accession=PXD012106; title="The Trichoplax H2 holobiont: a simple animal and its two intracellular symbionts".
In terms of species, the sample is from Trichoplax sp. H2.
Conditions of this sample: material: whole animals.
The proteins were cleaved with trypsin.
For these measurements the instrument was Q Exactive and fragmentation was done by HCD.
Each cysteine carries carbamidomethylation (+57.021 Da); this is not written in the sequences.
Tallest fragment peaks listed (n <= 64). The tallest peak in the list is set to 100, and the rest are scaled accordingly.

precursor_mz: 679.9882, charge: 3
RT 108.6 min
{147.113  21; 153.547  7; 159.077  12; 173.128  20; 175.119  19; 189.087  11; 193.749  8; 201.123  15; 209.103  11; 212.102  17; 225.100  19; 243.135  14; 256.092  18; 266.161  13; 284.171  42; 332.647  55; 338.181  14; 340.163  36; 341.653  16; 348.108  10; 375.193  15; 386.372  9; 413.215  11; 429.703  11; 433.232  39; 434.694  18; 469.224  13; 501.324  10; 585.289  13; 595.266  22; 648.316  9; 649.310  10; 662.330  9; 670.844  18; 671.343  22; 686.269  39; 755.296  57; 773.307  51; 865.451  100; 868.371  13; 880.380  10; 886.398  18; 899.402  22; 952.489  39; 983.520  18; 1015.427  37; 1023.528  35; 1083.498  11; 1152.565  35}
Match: HSLMGCSIEASPNQIEHK - 99%
Modifications: only the fixed ones; Calculated mass: 2036.9408 Da; Matched intensity: 67%; Bonds covered: 12 of 17; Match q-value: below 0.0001; Precursor neutral mass: 2036.943 Da
Peak identities: 147.11 y1+ +K, 284.17 y2+ +H, 413.22 y3+ +E, 865.45 y7+, 433.23 y7++, 952.49 y8+ +S, 1023.53 y9+ +A, 1152.57 y10+ +E, 225.10 b2+ +HS, 338.18 b3+ +L, 469.22 b4+ +M, 686.27 b6+ +GC, 773.31 b7+ +S, 886.40 b8+ +I, 1015.43 b9+ +E, 266.16 y2-H2O+, 755.30 b7-H2O+, 868.37 b8-H2O+, 434.69 b8-H2O++, 159.08 internal-AS, 173.13 internal-SL-CO, 201.12 internal-SL, 212.10 internal-PN, 243.14 internal-IE, 340.16 internal-PNQ